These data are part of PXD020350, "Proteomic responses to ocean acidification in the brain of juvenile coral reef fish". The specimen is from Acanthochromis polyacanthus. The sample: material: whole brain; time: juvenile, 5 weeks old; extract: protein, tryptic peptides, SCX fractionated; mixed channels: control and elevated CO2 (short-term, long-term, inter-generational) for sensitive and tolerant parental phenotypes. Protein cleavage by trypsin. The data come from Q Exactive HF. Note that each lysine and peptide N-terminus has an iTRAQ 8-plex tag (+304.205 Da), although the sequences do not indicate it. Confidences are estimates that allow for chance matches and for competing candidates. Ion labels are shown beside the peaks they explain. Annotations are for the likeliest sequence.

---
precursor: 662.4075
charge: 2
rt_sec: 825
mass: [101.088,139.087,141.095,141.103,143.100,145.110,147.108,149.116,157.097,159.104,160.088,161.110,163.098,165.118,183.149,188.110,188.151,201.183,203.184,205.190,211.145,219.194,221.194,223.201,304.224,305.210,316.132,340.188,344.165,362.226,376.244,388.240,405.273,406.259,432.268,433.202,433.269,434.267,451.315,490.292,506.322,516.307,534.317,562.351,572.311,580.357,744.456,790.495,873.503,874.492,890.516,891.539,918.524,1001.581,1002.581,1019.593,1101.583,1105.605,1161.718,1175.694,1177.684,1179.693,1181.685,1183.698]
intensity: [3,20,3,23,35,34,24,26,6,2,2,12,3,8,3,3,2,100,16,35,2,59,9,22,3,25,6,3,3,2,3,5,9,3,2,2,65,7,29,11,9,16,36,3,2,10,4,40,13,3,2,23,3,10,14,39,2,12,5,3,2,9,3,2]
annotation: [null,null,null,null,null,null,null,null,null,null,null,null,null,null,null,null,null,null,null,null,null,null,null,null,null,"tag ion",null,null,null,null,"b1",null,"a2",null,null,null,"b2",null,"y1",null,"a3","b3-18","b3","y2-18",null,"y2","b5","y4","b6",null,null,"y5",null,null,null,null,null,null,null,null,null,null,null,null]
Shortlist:
- AGTLPEK	0.45
- ATGLPEK	0.20
- something unlisted	0.35
Two adjacent residues could be the other way round.
Precursor neutral mass: 1322.800 Da